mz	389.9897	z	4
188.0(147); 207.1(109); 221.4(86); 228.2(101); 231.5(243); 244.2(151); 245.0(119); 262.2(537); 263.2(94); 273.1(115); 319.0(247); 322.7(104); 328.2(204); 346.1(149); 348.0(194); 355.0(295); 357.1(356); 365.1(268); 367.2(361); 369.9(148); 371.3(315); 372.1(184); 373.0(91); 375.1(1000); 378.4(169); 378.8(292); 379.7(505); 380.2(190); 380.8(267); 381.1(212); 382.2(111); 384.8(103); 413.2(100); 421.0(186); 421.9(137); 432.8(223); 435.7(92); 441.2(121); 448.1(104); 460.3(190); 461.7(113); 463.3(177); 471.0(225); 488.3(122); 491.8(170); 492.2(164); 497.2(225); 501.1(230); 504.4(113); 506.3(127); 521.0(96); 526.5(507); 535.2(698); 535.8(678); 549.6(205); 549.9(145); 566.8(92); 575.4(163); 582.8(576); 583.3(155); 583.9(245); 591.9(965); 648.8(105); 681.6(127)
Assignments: y2 at 262.2, y3 at 375.1, y4 at 488.3, y5 at 575.4, b9++ at 491.8, b10++ at 535.2, b11++ at 591.9, b11-H2O++ at 582.8
Assignment: IKVDKTSPLSLISR
Confidence: tentative
Next best: IKVDKTSPLSIISR - tentative
The I/L forms fit the peaks equally well.
Measured neutral mass: 1555.930 Da

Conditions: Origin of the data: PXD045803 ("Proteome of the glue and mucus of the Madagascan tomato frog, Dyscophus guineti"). Taxonomy: Dyscophus guineti. Proteolysis: trypsin. MS instrument: Q Exactive. The fragment scans are low resolution (about ±0.5 m/z).